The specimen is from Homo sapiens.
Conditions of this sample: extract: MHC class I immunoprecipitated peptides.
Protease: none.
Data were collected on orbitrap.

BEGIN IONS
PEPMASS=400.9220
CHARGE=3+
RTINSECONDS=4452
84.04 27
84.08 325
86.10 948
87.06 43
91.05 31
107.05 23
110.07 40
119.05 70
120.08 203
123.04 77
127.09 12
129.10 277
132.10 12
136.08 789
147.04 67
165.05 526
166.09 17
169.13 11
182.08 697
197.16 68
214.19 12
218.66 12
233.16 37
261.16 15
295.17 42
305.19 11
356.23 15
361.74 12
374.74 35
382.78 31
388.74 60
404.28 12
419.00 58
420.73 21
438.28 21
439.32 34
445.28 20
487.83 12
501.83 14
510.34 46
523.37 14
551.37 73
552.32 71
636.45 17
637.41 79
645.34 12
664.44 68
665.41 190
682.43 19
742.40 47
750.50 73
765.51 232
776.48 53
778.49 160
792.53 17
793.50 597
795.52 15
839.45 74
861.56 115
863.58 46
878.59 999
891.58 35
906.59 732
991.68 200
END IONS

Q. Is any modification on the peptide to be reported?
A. Modifications to report: none.

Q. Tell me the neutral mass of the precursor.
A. The value is 1199.744 Da, the product of (m/z − 1.00728) and 3.

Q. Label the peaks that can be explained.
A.
a8: 878.59
L/I immonium: 86.10
Y immonium: 136.08
b8: 906.59
y1: 182.08
b7: 793.50
K-NH3 immonium: 84.08
a7: 765.51
int(PRLAI): 551.37
b7-NH3(2+): 388.74
b7-NH3: 776.48
b9(2+): 510.34
N immonium: 87.06
y2: 295.17
y6(2+): 374.74
b8-NH3(2+): 445.28
b3: 356.23
b9-NH3(2+): 501.83
b6(2+): 361.74
a2: 214.19
b5(2+): 305.19

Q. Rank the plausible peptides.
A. KLNPRLAILY
ID confidence: very strong